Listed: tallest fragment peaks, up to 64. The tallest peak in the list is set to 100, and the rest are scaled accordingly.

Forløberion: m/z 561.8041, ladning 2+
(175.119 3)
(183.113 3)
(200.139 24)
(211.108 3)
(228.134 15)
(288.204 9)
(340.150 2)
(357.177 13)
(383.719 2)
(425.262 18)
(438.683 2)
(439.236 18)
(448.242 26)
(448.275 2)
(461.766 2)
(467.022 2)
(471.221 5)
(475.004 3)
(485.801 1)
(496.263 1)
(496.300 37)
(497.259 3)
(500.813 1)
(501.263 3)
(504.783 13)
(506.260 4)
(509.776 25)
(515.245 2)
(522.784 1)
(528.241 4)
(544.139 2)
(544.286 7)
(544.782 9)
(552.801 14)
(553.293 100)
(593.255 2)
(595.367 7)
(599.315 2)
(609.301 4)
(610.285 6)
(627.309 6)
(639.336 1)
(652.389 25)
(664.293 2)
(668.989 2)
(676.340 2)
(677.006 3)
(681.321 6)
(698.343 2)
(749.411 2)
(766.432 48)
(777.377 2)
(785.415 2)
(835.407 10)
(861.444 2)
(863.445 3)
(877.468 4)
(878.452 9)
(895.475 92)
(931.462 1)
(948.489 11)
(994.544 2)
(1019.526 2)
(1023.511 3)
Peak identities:
ion	m/z
y(1) +R	175.119
y(2) +I	288.204
y(3) +H	425.262
y(4) +A	496.300
y(5) +V	595.367
y(6) +G	652.389
y(7) +N	766.432
y(7)^2	383.719
y(8) +E	895.475
y(8)^2	448.242
y(9)^2 +I	504.783
b(2) +NI	228.134
b(3) +E	357.177
b(4) +N	471.221
b(5) +G	528.241
b(6) +V	627.309
b(7) +A	698.343
b(8) +H	835.407
b(9) +I	948.489
y(7)-NH3	749.411
y(8)-H2O	877.468
y(8)-NH3	878.452
y(8)-H2O^2	439.236
b(2)-NH3	211.108
b(3)-NH3	340.150
b(6)-H2O	609.301
b(6)-NH3	610.285
b(7)-NH3	681.321
b(9)-NH3	931.462
a(2)	200.139
a(6)	599.315
precursor-H2O^2	552.801
precursor-NH3^2	553.293
Hits:
#1 NIENGVAHIR | very high, 99%
Formula: C47H79N17O15; Monoisotopic mass: 1121.5942 Da; Precursor mass error: -0.5 ppm; Explained intensity: 84%; Cleavages seen: 9 of 9; Order taken from the database: none

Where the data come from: Sample species: Staphylococcus aureus. Recorded for this sample: strain: USA300 JE2; material: cells; medium: tryptic soy agar with 100 mM MgCl2; time: 24 h growth; extract: streptavidin enrichment of probe-labelled proteins. Peptides were produced with trypsin as the protease. Fragmentation: CID; instrument: LTQ Orbitrap.